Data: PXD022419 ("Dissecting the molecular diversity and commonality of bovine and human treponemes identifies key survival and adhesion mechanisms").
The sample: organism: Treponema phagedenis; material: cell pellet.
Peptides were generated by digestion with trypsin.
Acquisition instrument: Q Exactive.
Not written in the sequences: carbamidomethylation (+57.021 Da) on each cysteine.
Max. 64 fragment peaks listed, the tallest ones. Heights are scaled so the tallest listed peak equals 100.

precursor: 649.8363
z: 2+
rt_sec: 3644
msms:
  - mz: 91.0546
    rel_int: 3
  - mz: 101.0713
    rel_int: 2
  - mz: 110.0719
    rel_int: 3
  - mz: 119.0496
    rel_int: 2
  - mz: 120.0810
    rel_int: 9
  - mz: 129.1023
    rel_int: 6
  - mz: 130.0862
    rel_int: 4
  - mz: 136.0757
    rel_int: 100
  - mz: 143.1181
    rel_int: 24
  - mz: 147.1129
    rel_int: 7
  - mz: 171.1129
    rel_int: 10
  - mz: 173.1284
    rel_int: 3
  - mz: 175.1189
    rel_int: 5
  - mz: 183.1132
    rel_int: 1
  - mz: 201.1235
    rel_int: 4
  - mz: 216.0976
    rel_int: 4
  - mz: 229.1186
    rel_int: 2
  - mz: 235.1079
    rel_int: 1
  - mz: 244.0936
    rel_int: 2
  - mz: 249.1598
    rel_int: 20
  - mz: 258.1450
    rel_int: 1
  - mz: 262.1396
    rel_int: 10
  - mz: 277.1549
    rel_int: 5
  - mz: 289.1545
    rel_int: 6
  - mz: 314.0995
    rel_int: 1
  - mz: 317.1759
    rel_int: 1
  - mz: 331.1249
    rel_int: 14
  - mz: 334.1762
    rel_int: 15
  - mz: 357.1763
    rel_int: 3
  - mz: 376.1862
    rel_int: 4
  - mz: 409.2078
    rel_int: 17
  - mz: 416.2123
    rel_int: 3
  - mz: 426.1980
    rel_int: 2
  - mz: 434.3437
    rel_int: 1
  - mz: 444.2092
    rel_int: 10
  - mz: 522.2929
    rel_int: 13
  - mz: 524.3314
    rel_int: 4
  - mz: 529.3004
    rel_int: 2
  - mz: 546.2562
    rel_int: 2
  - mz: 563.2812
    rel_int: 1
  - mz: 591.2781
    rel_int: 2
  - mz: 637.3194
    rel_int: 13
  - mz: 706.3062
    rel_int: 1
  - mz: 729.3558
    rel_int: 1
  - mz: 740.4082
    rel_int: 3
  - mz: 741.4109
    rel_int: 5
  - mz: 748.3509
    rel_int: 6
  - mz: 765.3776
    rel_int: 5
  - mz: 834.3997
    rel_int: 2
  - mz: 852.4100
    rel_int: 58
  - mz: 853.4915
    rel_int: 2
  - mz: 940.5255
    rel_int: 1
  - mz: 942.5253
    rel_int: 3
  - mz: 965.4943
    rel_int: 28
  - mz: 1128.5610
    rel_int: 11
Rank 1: GLYLSQDLFDK [99%]
Molecular formula: C60H91N13O19
Error: +2.0 ppm
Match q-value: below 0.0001
Source protein: Chloride transporter, ClC family (FUT82_07115, A0A0B7GUF3)
Observed mass: 1297.658 Da
Order taken from the database: G1-L2
Ion assignments: Imm-Y 136.0757 | y7 852.4100 | y8 965.4943 | a2 143.1181 | internal LY-28 249.1598 | y3 409.2078 | b3 334.1762 | internal SQD 331.1249 | y4 522.2929 | y5 637.3194 | y9 1128.5610 | y2 262.1396 | internal LSQD 444.2092 | b2 171.1129 | Imm-F 120.0810 | y1 147.1129 | y6-17 748.3509 | y1-18 129.1023 | internal LY 277.1549 | y6 765.3776 | internal LS 201.1235 | y1-17 130.0862 | internal SQ 216.0976 | internal DLF 376.1862 | internal LS-28 173.1284 | internal QDL 357.1763 | internal QD 244.0936 | internal DL 229.1186 | Imm-Q 101.0713 | y7-18 834.3997 | internal LS-18 183.1132